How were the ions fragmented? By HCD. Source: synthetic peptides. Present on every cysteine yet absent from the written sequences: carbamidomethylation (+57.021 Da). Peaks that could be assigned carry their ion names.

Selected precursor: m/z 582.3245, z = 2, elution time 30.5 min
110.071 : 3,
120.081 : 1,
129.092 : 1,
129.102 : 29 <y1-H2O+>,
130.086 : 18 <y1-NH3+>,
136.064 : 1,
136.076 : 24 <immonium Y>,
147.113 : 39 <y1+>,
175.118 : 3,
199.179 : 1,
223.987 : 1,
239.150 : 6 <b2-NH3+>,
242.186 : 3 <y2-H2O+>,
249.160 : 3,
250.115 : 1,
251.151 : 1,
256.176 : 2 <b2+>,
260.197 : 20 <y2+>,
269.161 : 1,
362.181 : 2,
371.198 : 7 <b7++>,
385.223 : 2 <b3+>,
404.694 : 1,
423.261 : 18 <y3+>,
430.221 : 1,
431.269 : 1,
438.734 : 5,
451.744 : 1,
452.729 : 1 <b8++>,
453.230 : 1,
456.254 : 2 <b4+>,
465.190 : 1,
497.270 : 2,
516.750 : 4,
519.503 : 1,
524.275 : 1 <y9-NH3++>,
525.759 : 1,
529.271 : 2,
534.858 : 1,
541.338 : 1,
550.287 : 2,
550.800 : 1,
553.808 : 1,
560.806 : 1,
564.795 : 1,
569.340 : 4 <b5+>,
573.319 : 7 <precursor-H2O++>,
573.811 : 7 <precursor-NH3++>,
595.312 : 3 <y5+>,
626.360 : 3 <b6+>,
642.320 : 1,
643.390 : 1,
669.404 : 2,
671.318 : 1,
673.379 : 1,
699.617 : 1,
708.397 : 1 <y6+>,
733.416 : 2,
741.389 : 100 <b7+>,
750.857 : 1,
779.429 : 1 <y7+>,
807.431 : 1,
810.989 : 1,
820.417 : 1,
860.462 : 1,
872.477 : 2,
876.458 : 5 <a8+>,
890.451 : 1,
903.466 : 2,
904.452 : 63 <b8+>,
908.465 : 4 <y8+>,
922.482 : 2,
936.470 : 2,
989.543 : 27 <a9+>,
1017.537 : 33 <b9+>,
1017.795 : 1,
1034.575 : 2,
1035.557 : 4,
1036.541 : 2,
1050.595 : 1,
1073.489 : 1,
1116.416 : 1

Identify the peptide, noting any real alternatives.
VREALGDYLK
ID confidence: very high, 99%

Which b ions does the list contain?
b2, b3, b4, b5, b6, b7, b8 and b9.

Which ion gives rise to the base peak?
m/z 741.389 represents b7+, namely the first 7 residues (VREALGD), charge 1+.